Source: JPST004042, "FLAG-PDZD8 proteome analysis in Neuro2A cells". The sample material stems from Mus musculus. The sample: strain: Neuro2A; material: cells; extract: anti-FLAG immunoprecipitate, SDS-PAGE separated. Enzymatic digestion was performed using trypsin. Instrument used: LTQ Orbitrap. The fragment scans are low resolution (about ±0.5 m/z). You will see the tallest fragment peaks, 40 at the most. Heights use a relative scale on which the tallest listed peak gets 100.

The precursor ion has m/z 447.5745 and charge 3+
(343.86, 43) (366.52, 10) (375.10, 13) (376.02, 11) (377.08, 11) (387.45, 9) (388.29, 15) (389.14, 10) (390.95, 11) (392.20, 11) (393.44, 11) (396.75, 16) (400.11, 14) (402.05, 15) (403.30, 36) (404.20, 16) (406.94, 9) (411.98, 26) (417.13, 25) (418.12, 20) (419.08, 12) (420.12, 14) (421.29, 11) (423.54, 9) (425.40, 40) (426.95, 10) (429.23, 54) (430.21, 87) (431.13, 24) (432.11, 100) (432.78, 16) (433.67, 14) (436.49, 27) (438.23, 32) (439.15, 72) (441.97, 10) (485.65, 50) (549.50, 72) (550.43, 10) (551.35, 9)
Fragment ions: y5++ at 343.86, y6++ +V at 393.44, y8++ +IA at 485.65, y4 or y9++ at 549.50
Likeliest peptide: NEKIAVHC(pam)TVR
Reliability: 35%
Measured neutral mass: 1339.702 Da